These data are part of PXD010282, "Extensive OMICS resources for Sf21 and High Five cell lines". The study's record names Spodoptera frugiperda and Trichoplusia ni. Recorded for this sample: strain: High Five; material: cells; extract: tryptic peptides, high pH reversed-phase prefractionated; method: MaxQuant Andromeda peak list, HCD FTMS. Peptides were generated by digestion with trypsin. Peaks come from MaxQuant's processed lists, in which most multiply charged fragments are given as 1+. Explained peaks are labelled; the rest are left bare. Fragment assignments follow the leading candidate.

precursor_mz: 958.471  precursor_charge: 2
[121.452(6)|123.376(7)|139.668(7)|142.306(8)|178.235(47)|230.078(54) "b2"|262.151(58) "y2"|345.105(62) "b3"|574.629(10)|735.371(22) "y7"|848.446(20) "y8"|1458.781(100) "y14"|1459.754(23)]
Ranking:
  NDDIPTANNIIGTLSN[Deamidated]SR: fairly confident
PTMs: deamidation on N16
Chemical formula: C78H130N24O32
Monoisotopic mass: 1914.9283 Da
Cleavages seen: 6 of 17
Measured neutral mass: 1914.927 Da